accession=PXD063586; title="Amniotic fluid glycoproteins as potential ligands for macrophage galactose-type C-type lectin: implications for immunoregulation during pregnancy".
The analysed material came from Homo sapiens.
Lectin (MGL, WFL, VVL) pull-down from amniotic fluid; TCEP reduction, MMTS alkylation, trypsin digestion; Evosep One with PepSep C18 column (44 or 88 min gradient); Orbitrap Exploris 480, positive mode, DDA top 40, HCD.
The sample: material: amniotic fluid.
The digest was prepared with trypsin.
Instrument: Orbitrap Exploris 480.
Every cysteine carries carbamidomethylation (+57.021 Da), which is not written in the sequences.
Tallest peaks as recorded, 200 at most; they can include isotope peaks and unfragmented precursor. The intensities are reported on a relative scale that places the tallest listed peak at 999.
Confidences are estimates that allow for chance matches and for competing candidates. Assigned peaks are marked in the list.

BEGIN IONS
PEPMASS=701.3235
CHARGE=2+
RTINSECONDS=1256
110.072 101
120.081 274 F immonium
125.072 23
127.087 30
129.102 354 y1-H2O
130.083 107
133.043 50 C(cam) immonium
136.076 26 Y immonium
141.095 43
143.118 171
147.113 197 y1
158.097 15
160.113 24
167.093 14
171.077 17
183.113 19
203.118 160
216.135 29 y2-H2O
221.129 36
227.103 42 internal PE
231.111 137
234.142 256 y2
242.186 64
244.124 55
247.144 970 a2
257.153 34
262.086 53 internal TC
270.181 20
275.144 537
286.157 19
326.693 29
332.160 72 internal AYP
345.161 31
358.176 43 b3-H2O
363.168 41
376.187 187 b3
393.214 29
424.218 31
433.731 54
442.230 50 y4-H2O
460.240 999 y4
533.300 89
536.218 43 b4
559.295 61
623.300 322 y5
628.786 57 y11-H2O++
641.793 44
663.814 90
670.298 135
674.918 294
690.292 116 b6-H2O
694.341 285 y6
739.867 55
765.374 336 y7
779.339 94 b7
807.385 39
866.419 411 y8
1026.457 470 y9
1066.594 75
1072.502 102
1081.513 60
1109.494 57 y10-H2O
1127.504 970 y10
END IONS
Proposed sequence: (+26)-TFTCTAAYPESK - moderate, 65%